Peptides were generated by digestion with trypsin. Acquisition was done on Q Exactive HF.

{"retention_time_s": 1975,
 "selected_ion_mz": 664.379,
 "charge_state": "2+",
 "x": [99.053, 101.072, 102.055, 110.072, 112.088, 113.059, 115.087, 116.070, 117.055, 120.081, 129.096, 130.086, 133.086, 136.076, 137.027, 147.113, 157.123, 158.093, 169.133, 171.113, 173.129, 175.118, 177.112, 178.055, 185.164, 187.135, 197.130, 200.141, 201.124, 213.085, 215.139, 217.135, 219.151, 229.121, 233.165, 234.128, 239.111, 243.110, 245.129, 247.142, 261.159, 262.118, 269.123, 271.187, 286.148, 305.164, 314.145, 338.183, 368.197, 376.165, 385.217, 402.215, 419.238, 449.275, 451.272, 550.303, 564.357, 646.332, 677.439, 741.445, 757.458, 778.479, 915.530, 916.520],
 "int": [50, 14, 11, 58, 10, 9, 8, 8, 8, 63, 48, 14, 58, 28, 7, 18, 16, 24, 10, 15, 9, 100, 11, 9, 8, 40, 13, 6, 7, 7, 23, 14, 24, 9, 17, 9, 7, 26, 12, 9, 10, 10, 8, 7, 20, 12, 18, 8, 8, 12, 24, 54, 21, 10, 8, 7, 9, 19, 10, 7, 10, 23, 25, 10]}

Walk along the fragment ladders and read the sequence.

A precursor at m/z 664.379 with charge 2+ means a neutral mass of 1326.743 Da.

y-ion series, C-terminus onward, starting at 19.018 (water plus a proton):
y1 175.118: +156.100 = R
y2 338.183: +163.065 = Y
y3 451.272: +113.089 = L/I
y4 564.357: +113.085 = L/I
y5 677.439: +113.082 = L/I
y6 778.479: +101.040 = T
y7 915.530: +137.051 = H
MH+ minus the last y ion: 412.22 = a gap (residues unknown)

We read the b series from the N-terminus, starting from a proton (1.007):
b? 243.110: +242.103 = a gap that fits N + Q (order open)
b? 314.145: +71.035 = A

Between the cleavages of b 314.145 and y 915.530, by the precursor mass: 99.08 = V

Together the steps give <gap 242.103>AVHTLLLYR, with each open stretch written as its mass. L is written for L/I.

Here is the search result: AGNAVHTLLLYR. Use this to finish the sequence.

242.103 = AGN (calculated 242.102)
Its calculated mass is 1326.741 Da, and the precursor gives 1326.743.

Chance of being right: 99%
Fragment assignments:
  175.118 y1 +R
  338.183 y2 +Y
  451.272 y3 +L
  564.357 y4 +L
  677.439 y5 +L
  778.479 y6 +T
  915.530 y7 +H
  243.110 b3 +AGN
  314.145 b4 +A
  158.093 y1-NH3
  449.275 y7-H2O++
  101.072 a2
  110.072 H immonium
  112.088 R-NH3 immonium
  136.076 Y immonium